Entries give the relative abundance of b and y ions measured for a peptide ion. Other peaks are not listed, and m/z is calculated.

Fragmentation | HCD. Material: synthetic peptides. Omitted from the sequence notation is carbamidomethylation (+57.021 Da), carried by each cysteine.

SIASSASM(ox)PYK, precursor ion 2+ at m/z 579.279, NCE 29
147.113 (4) y1
201.123 (64) b2
272.160 (17) b3
310.176 (1) y2
359.193 (3) b4
400.186 (1) y7++
407.229 (25) y3
443.702 (1) y8++
446.225 (1) b5
479.221 (1) y9++
554.264 (4) y4
641.296 (14) y5
712.333 (15) y6
799.365 (28) y7
886.398 (46) y8
957.435 (100) y9

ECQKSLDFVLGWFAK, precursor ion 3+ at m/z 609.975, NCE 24
147.113 (3) y1
218.150 (3) y2
290.081 (3) b2
361.205 (17) y6++
365.218 (5) y3
373.679 (1) b6++
410.739 (5) y7++
418.139 (1) b3
431.192 (5) b7++
484.274 (4) y8++
504.726 (21) b8++
546.234 (1) b4
551.298 (11) y4
554.261 (23) b9++
608.319 (92) y5
610.803 (7) b10++
633.266 (1) b5
639.313 (2) b11++
705.893 (3) y12++
721.403 (100) y6
732.353 (1) b12++
746.350 (2) b6
769.922 (5) y13++
805.887 (1) b13++
820.472 (21) y7
849.937 (2) y14++
861.377 (11) b7
967.540 (7) y8
1008.445 (17) b8
1082.567 (4) y9
1107.514 (10) b9
1277.620 (1) b11

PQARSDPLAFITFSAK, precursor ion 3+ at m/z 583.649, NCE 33
147.113 (14) y1
218.150 (8) y2
226.119 (12) b2
297.156 (2) b3
305.182 (18) y3
328.162 (100) b6++
333.695 (3) y6++
376.688 (47) b7++
433.230 (41) b8++
452.250 (20) y4
453.257 (6) b4
468.749 (37) b9++
540.289 (3) b5
542.283 (11) b10++
547.816 (2) y10++
553.298 (59) y5
649.349 (4) b12++
655.316 (51) b6
666.382 (41) y6
752.369 (30) b7
762.414 (13) y14++
813.451 (50) y7
826.444 (17) y15++
865.453 (19) b8
884.488 (53) y8
936.490 (32) b9
997.572 (4) y9
1083.558 (11) b10
1094.625 (16) y10

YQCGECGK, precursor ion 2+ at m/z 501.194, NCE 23
147.113 (1) y1
204.134 (3) y2
292.129 (54) b2
355.633 (2) y6++
364.165 (5) y3
419.663 (11) y7++
452.160 (7) b3
550.229 (17) y5
638.224 (1) b5
710.260 (100) y6
838.318 (5) y7

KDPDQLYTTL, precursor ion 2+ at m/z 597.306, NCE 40
132.102 (59) y1
233.150 (100) y2
244.129 (41) b2
292.637 (5) b5++
334.197 (5) y3
584.267 (46) b5
697.352 (57) b6
860.415 (13) b7
961.463 (4) b8
1062.510 (2) b9

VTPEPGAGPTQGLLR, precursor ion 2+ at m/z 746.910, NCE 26
175.119 (1) y1
201.123 (4) b2
288.203 (1) y2
298.176 (1) b3
392.737 (1) y7++
421.248 (1) y8++
427.219 (4) b4
456.767 (1) y9++
458.309 (1) y4
485.277 (1) y10++
524.271 (1) b5
533.804 (100) y11++
581.293 (1) b6
586.367 (1) y5
598.325 (2) y12++
646.852 (66) y13++
652.330 (1) b7
687.415 (1) y6
697.375 (8) y14++
709.352 (1) b8
784.468 (3) y7
841.489 (7) y8
912.526 (1) y9
969.548 (2) y10
1066.600 (30) y11
1195.643 (1) y12
1205.616 (1) b13
1292.696 (6) y13
1318.700 (1) b14

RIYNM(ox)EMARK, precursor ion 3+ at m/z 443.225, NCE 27
147.113 (23) y1
253.149 (16) y4++
270.192 (16) b2
274.153 (11) b4++
303.214 (12) y2
347.671 (34) b5++
374.251 (57) y3
433.256 (33) b3
505.292 (99) y4
547.299 (100) b4
634.334 (57) y5
694.334 (23) b5
781.370 (13) y6
823.377 (22) b6